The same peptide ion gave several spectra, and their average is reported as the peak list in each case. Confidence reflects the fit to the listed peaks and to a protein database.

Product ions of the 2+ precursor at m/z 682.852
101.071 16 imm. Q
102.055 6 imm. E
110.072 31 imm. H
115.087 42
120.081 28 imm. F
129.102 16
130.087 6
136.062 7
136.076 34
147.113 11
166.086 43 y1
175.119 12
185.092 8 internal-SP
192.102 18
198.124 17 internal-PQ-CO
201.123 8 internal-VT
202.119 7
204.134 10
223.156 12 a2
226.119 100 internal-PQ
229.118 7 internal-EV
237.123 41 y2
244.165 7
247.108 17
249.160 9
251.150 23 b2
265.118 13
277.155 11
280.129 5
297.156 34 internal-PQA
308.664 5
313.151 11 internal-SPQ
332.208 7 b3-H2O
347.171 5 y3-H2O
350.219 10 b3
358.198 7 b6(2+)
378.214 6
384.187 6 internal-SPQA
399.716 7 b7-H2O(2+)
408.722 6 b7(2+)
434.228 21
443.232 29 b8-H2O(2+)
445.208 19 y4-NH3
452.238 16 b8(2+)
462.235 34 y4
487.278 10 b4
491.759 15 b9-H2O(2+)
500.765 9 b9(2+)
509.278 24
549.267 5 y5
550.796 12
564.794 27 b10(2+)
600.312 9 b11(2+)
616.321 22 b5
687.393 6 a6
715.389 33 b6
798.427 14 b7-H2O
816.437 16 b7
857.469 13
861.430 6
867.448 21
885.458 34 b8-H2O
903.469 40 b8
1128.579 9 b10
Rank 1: HLVHEVTSPQAF
Confidence: near certain, 99%
Modified residues: none | Elemental formula: C62H93N17O18 | Explained intensity: 70% | Backbone bonds with an ion: 10 of 11 | Order not shown by the fragments: H1-L2

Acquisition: In terms of species, the sample is from Escherichia coli. Fragmentation mode: HCD.